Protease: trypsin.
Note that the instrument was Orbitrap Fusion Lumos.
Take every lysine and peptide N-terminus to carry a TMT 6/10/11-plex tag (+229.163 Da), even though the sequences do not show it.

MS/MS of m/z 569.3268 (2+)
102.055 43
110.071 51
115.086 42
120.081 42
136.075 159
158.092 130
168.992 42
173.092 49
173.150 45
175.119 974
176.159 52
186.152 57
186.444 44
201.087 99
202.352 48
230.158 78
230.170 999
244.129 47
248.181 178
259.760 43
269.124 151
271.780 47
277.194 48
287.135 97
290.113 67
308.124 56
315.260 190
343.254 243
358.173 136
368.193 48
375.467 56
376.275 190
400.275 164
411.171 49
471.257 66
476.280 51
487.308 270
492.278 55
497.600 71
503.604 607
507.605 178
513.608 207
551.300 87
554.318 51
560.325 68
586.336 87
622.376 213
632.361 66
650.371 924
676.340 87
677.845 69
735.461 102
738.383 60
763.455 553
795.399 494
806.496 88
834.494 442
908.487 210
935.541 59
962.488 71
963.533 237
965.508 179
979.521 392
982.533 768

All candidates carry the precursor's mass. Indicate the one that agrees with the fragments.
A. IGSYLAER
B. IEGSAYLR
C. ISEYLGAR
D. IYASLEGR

A, i.e. IGSYLAER.

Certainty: very strong
Marked peaks:
102.055,Imm-E
136.075,Imm-Y
158.092,y1-NH3
173.092,int(AE-CO)
175.119,y1
201.087,int(AE)
230.170,tag ion
287.135,y2-NH3
290.113,int(GSY-H2O)
308.124,int(GSY)
315.260,a1
343.254,b1
358.173,y3-NH3
400.275,b2
471.257,y4-NH3
487.308,b3
560.325,p-H2O++
622.376,a4
632.361,b4-H2O
650.371,b4
735.461,a5
738.383,y6
763.455,b5
795.399,y7
806.496,a6
834.494,b6
935.541,a7
963.533,b7